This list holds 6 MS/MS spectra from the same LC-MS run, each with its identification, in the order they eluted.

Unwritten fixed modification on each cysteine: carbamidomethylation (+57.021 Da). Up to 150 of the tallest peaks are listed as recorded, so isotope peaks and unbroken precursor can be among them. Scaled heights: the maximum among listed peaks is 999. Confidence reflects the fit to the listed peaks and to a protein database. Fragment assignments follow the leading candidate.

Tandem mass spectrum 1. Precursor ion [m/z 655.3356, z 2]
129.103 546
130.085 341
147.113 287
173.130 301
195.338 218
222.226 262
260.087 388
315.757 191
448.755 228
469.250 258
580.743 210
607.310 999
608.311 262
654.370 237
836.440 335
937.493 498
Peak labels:
mz,ion
147.113,y1 +K
607.310,y5
836.440,y7 +TK
937.493,y8 +T
469.250,y8^2+
260.087,b3 +GDS
129.103,y1-H2O
130.085,y1-NH3
608.311,y5 13C
Assignment: GDSITTKPYAEK
Estimated confidence: 90%

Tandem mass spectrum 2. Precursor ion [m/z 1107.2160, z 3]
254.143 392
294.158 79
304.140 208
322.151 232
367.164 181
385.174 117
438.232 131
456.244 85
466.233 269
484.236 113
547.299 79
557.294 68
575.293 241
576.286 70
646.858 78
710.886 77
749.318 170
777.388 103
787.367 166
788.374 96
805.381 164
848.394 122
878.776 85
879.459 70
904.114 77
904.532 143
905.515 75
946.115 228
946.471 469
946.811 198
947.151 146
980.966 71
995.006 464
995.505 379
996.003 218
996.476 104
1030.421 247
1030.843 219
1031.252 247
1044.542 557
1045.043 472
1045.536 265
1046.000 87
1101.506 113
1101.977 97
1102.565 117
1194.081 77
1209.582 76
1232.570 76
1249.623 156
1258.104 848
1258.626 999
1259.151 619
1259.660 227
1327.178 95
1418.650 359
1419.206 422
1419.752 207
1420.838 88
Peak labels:
mz,ion
904.532,y9
710.886,y14^2+
946.471,y19^2+
995.006,y20^2+ +P
1044.542,y21^2+ +V
1209.582,y24^2+ +SQD
1258.104,y25^2+ +P
385.174,b4
484.236,b5 +V
805.381,b8 +PSH
1232.570,b12
1249.623,y25-NH3^2+
367.164,b4-H2O
466.233,b5-H2O
787.367,b8-H2O
456.244,a5
777.388,a8
304.140,int(PSH-H2O)
322.151,int(PSH)
438.232,int(PGVPS)
575.293,int(PGVPSH)
788.374,b8-H2O 13C
995.505,y20^2+ 13C
996.003,y20^2+ 13C2
1045.043,y21^2+ 13C
1045.536,y21^2+ 13C2
Assignment: ETPGVPSHPSQDVPSSPAEESGSRPGPGPVRPK
Estimated confidence: 90%

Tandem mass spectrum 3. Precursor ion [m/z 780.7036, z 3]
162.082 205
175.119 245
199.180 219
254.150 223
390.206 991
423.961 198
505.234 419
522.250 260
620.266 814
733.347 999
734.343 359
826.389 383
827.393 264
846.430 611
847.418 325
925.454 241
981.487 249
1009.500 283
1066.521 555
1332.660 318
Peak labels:
mz,ion
175.119,y1 +R
390.206,y4 +GTG
505.234,y5 +D
620.266,y6 +D
733.347,y7 +L
846.430,y8 +L
1009.500,y9 +Y
1066.521,y10 +G
826.389,b8
925.454,b9 +V
522.250,b5-H2O
827.393,b8 13C
Assignment: IHSAMQSAVADYGYLLDDGTGR
Estimated confidence: 90%

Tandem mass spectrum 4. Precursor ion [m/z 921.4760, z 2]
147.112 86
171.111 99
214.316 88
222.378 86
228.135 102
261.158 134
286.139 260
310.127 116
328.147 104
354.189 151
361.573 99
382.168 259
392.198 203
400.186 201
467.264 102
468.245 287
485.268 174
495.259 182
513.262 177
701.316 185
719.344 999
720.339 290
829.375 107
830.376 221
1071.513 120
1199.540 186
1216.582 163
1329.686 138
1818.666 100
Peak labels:
mz,ion
147.112,y1 +K
261.158,y2 +N
392.198,y3 +M
719.344,y6 +PTE
1216.582,y10
1329.686,y11 +I
228.135,b3 +GGL
400.186,b5 +GD
513.262,b6 +L
701.316,y6-H2O
829.375,y7-H2O
830.376,y7-NH3
1071.513,y9-NH3
382.168,b5-H2O
495.259,b6-H2O
171.111,int(GL)
286.139,int(LGD)
467.264,int(QLQP)
Assignment: GGLGDLIQQLQPTEMNK
Estimated confidence: 99%

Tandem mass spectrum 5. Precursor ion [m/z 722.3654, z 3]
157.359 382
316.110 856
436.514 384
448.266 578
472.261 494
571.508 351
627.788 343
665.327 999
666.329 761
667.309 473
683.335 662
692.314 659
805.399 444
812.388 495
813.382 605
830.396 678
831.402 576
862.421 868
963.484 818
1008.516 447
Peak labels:
mz,ion
448.266,y4
692.314,y6 +DE
805.399,y7 +I
862.421,y8 +G
963.484,y9 +T
683.335,b6
830.396,b7 +F
665.327,b6-H2O
812.388,b7-H2O
813.382,b7-NH3
316.110,int(DEA)
666.329,b6-H2O 13C
831.402,b7 13C
Assignment: QPLTQDFISTATGIDEAMVK
Estimated confidence: 90%

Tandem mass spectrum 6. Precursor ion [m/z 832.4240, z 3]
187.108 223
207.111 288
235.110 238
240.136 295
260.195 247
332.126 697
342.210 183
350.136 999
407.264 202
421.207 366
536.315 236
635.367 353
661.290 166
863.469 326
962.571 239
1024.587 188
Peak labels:
mz,ion
260.195,y2 +LK
407.264,y3 +F
536.315,y4 +E
635.367,y5 +V
962.571,y8 +VEV
235.110,b2 +FS
350.136,b3 +D
332.126,b3-H2O
207.111,a2
Assignment: FSDVAGAEEEKQELVEVVEFLK
Estimated confidence: 90%

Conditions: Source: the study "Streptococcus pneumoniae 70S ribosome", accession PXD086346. The sample analysed here came from Streptococcus pneumoniae TIGR4. The study checks for ribosomal protein bL27 and its N-terminal processing in purified 70S ribosomes of Streptococcus pneumoniae. Ribosomes from wild-type TIGR4 are compared with those from a TIGR4 mutant lacking the Prp protease, one run each. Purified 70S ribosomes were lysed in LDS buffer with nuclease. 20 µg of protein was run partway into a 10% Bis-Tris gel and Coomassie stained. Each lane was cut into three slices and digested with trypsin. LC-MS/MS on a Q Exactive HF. Recorded for this sample: strain: TIGR4; material: purified 70S ribosome; genotype: wild type; extract: in-gel trypsin digest, three gel slices. Digestion enzyme: trypsin. MS/MS acquired on Q Exactive HF.